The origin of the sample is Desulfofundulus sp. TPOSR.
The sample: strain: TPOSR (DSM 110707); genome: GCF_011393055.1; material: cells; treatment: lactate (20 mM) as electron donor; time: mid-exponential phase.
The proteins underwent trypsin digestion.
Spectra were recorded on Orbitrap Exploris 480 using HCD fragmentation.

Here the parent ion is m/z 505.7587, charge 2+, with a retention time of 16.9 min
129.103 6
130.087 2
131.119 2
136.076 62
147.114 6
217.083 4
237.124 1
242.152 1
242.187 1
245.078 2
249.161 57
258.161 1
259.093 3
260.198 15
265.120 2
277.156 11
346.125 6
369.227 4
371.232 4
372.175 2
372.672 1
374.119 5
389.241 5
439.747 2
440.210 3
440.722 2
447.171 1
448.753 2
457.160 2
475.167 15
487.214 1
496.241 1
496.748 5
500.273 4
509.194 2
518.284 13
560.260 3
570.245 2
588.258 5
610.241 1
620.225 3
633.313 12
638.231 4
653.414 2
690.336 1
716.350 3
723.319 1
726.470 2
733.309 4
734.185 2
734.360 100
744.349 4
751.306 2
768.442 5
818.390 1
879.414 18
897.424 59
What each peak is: 147.11 = y1 +K | 260.20 = y2 +L | 389.24 = y3 +E | 518.28 = y4 +E | 633.31 = y5 +D | 734.36 = y6 +T | 897.42 = y7 +Y | 277.16 = b2 +IY | 129.10 = y1-H2O | 130.09 = y1-NH3 | 242.19 = y2-H2O | 371.23 = y3-H2O | 500.27 = y4-H2O | 716.35 = y6-H2O | 879.41 = y7-H2O | 440.21 = y7-H2O^2+ | 733.31 = b6-H2O | 249.16 = a2 | 496.75 = p-H2O^2+ | 217.08 = TD internal | 237.12 = YT-CO internal | 245.08 = DE internal | 259.09 = EE internal | 265.12 = YT internal | 346.13 = TDE internal | 372.18 = EEL internal | 374.12 = DEE internal | 475.17 = TDEE internal | 509.19 = YTDE internal | 136.08 = Y immonium
Top hit: IYTDEELK (almost certain)
Elemental formula: C45H71N9O17; Calculated monoisotopic mass: 1009.4968 Da; Mass error: +6.0 ppm; Backbone bonds with an ion: 7 of 7; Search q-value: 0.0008; Source protein: Dissimilatory sulfite reductase alpha subunit (SAMN02745219_00872, A0A1M6D9M2); Order taken from the database: none